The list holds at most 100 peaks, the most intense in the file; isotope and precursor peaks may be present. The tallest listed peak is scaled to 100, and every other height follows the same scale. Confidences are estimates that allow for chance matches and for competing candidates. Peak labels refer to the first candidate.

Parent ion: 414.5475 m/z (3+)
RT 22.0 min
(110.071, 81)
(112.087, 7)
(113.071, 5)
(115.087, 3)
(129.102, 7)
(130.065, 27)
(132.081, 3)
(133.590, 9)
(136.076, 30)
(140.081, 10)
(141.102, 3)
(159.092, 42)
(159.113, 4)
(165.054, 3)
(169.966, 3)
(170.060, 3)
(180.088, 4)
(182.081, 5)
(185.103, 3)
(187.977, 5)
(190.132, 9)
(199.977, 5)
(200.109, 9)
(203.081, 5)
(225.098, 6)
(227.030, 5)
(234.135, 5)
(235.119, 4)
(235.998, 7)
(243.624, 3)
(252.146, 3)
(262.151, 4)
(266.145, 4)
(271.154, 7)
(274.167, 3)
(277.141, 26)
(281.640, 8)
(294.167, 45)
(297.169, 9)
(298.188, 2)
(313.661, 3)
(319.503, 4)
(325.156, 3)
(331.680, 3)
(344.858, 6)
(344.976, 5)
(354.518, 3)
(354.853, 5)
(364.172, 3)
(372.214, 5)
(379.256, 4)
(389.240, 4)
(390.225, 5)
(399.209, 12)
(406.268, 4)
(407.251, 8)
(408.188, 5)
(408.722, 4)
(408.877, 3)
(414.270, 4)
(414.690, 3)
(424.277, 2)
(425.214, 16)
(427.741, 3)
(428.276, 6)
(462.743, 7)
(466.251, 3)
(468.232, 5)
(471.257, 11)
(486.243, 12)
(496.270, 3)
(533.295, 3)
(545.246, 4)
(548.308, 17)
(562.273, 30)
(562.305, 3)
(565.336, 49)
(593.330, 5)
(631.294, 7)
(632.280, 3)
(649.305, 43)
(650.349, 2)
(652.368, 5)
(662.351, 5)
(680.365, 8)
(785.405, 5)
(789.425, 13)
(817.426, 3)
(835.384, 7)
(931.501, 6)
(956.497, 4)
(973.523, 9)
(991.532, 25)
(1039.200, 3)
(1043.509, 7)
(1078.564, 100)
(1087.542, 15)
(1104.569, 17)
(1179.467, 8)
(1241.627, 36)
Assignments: 110.071 H immonium; 112.087 R-NH3 immonium; 136.076 Y immonium; 159.092 W immonium; 182.081 y1; 225.098 int SH; 277.141 b2-NH3; 281.640 y4++; 294.167 b2; 297.169 b4++; 325.156 y5++; 331.680 b5-H2O++; 379.256 a3; 389.240 b3-H2O; 390.225 b3-NH3; 407.251 b3; 408.188 y3-NH3; 408.877 prec-NH3+++; 425.214 y3; 468.232 int SHRS; 545.246 y4-NH3; 562.273 y4; 565.336 a4; 593.330 b4; 631.294 y5-H2O; 632.280 y5-NH3; 649.305 y5; 652.368 a5; 662.351 b5-H2O; 680.365 b5; 789.425 a6; 817.426 b6; 835.384 y6; 956.497 b7-NH3; 973.523 b7; 1087.542 y8-NH3; 1104.569 y8; 1241.627 prec
Peptide: HRLWSHRSY - confident, 99%
Modifications: none; Elemental formula: C56H80N20O13; Theoretical neutral mass: 1240.6214 Da; Precursor error: -0.6 ppm; Share of listed intensity explained: 56%; Cleavages seen: 8 of 8; Observed mass: 1240.621 Da

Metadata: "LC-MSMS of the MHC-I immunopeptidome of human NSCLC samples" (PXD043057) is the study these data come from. The biological material was derived from Homo sapiens. Prep note: protease digestion skipped. Instrument used: orbitrap.